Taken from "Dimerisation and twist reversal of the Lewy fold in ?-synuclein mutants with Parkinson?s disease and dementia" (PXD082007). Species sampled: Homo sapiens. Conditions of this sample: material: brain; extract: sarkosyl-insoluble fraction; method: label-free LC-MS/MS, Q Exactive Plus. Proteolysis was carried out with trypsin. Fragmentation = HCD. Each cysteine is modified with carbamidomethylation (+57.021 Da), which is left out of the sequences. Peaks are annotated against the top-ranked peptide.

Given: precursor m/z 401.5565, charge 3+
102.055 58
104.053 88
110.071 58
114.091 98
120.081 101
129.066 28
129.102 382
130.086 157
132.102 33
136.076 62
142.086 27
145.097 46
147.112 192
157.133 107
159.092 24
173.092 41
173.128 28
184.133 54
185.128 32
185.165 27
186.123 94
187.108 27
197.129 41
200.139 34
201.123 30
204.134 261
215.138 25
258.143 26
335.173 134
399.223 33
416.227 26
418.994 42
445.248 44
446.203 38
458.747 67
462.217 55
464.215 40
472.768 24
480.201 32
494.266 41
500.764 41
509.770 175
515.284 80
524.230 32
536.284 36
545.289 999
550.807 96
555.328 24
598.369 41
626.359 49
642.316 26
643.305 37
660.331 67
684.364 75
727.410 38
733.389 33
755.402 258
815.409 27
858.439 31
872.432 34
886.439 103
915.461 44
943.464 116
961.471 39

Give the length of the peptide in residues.
Number of residues: 11.

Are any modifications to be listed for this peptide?
The answer is no.

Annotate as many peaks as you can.
147.11 = y(1) +K; 204.13 = y(2) +G; 335.17 = y(3) +M; 464.22 = y(4) +E; 733.39 = y(7) +LGV; 445.25 = y(8)²⁺ +R; 509.77 = y(9)²⁺ +E; 545.29 = y(10)²⁺ +A; 185.13 = b(2) +IA; 129.10 = y(1)-H2O; 130.09 = y(1)-NH3; 186.12 = y(2)-H2O; 187.11 = y(2)-NH3; 446.20 = y(4)-H2O; 500.76 = y(9)-H2O²⁺; 536.28 = y(10)-H2O²⁺; 157.13 = a(2); 399.22 = int LGVE; 102.06 = imm. E; 104.05 = imm. M

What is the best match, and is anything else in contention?
IAERLGVEMGK, probability 99%

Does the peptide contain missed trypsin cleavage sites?
1 (after R4).

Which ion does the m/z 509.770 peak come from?
m/z: 509.770 | Ion: y(9)²⁺ | Description: the last 9 residues (ERLGVEMGK), charge 2+

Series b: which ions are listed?
b2.